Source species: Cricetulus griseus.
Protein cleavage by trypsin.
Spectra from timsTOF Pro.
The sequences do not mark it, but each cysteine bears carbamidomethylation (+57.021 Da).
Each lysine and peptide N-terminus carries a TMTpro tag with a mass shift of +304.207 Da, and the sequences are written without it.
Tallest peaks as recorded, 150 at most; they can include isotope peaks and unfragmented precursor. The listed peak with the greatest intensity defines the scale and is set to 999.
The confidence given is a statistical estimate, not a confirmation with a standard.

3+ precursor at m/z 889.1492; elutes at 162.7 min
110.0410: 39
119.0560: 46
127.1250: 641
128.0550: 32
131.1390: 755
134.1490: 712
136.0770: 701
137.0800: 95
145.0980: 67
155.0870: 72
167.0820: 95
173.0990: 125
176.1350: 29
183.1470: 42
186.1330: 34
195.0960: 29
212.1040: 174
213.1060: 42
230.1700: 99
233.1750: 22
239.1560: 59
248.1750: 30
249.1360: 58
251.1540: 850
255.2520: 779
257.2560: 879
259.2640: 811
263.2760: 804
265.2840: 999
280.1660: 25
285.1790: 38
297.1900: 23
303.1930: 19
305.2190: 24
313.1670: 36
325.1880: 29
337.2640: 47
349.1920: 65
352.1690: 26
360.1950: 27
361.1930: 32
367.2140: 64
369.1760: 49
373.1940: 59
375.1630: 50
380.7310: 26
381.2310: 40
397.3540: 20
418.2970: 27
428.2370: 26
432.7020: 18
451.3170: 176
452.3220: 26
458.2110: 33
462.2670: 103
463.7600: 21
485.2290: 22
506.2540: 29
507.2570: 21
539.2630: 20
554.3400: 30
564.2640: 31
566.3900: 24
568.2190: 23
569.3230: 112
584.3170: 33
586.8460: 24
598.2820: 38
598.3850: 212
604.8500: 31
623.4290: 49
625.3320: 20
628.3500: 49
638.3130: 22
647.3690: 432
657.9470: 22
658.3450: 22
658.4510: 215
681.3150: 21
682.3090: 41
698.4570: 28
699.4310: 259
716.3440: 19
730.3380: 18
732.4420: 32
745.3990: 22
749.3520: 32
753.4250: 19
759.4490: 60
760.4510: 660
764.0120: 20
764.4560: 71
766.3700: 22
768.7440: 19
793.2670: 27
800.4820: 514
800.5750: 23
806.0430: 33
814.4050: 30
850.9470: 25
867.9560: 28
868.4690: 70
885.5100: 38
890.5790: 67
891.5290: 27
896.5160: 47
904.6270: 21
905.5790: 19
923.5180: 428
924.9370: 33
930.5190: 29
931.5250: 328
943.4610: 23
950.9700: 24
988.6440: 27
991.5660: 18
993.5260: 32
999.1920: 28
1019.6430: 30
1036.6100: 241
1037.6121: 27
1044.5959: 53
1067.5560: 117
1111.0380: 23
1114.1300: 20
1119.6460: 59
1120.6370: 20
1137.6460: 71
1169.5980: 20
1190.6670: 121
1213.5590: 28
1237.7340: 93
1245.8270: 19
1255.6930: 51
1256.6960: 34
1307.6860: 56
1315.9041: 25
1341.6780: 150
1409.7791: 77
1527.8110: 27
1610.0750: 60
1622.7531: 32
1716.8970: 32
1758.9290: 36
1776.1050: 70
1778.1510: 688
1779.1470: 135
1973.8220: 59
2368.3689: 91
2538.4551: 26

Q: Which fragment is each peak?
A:
m/z 127.13: reporter ion
m/z 131.14: reporter ion
m/z 134.15: reporter ion
m/z 136.08: immonium Y
m/z 137.08: immonium Y M+1
m/z 325.19: internal PNI
m/z 451.32: y1
m/z 452.32: y1 M+1
m/z 598.39: y2
m/z 628.35: y8(2+)
m/z 647.37: b3
m/z 699.43: y3
m/z 760.45: b4
m/z 800.48: y4
m/z 923.52: b5
m/z 931.53: y5
m/z 1036.61: b6
m/z 1037.61: b6 M+1
m/z 1044.60: y6
m/z 1119.65: b7-18
m/z 1137.65: b7
m/z 1190.67: b8-18
m/z 1255.69: y8
m/z 1256.70: y8 M+1
m/z 1716.90: b13-18

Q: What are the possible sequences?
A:
- DNIIYLTADSPNIMTTFK	99%

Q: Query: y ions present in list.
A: y1, y2, y3, y4, y5, y6 and y8.